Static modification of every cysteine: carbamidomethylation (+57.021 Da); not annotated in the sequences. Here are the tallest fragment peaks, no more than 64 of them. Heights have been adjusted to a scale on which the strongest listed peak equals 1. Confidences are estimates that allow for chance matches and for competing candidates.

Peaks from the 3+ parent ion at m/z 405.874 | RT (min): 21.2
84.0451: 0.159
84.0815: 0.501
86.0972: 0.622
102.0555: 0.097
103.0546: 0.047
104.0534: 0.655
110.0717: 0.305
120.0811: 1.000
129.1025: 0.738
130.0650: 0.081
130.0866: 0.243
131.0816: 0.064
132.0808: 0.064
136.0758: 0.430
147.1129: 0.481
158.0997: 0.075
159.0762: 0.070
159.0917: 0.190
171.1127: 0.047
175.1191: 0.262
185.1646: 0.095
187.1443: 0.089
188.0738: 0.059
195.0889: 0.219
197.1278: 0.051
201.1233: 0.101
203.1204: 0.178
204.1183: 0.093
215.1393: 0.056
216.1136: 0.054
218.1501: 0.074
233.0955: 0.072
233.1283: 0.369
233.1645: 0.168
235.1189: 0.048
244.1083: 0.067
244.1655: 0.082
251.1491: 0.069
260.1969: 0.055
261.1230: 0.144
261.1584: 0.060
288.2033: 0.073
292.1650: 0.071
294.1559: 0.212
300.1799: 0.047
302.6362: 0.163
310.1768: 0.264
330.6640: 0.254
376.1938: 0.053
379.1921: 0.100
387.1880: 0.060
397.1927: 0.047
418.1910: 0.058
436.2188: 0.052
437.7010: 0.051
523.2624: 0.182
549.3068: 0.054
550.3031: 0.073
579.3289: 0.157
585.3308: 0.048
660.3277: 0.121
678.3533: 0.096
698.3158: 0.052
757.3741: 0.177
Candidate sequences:
1) FLKDSSMPYK	99%
Mods: none | Share of listed intensity explained: 51% | From protein: Gelsolin (EmuJ_000882300, A0A068Y9I0) | Protein's organism: Echinococcus multilocularis
Fragment annotation:
y1 147.1129
y2 310.1768
y3²⁺ 204.1183
b2 261.1584
y1-H2O 129.1025
y1-NH3 130.0866
y2-H2O 292.1650
y4-NH3²⁺ 261.1230
a2 233.1645
int. KDSS 418.1910
imm. K-NH3 84.0815
imm. L/I 86.0972
imm. M 104.0534
imm. F 120.0811
imm. Y 136.0758

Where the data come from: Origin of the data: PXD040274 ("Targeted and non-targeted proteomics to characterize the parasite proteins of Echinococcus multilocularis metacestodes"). The biological source of the sample is Echinococcus multilocularis. Recorded for this sample: material: metacestode vesicle tissue; method: nanoLC C18, Q Exactive, data-dependent label-free. Enzyme: trypsin. MS2 fragmentation method: HCD.